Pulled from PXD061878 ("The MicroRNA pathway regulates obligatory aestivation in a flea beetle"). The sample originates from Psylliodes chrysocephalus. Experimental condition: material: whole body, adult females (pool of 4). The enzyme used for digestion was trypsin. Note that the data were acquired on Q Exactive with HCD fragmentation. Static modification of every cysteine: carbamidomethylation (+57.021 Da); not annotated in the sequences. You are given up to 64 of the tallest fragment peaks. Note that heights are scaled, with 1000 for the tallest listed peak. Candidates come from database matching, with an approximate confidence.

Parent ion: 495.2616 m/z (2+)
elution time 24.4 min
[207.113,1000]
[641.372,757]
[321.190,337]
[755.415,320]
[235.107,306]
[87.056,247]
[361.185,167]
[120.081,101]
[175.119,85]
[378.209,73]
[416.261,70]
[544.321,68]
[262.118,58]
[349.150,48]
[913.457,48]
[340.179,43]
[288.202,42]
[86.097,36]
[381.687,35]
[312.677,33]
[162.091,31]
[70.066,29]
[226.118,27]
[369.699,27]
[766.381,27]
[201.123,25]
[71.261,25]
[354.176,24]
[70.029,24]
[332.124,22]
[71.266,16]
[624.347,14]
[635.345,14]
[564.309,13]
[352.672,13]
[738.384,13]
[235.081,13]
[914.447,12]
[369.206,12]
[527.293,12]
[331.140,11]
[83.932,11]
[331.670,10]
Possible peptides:
  SFNPQQLR: 0.99
Elemental formula: C43H68N14O13; Calculated mass: 988.5090 Da; Explained intensity: 87%; Bonds covered: 6 of 7; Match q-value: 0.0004; Source protein: Uncharacterized protein (PSYICH_LOCUS2143, A0A9P0CI49); Species: Psylliodes chrysocephalus; Precursor neutral mass: 988.509 Da; Order not shown by the fragments: S1-F2
Fragment matches:
[207.113,1000] (a2)
[641.372,757] (y5)
[321.190,337] (y5^2)
[755.415,320] (y6)
[235.107,306] (b2)
[87.056,247] (imm(N))
[361.185,167] (?)
[120.081,101] (imm(F))
[175.119,85] (y1)
[378.209,73] (y6^2)
[416.261,70] (y3)
[544.321,68] (y4)
[262.118,58] (internal FN)
[349.150,48] (b3)
[913.457,48] (?)
[340.179,43] (?)
[288.202,42] (y2)
[86.097,36] (imm(L/I))
[381.687,35] (?)
[312.677,33] (y5-NH3^2)
[162.091,31] (?)
[70.066,29] (imm(P))
[226.118,27] (internal PQ)
[369.699,27] (y6-NH3^2)
[766.381,27] (?)
[201.123,25] (?)
[71.261,25] (?)
[354.176,24] (internal PQQ)
[70.029,24] (?)
[332.124,22] (b3-NH3)
[71.266,16] (?)
[624.347,14] (y5-NH3)
[635.345,14] (?)
[564.309,13] (?)
[352.672,13] (?)
[738.384,13] (y6-NH3)
[235.081,13] (?)
[914.447,12] (?)
[369.206,12] (?)
[527.293,12] (y4-NH3)
[331.140,11] (b3-H2O)
[83.932,11] (?)
[331.670,10] (?)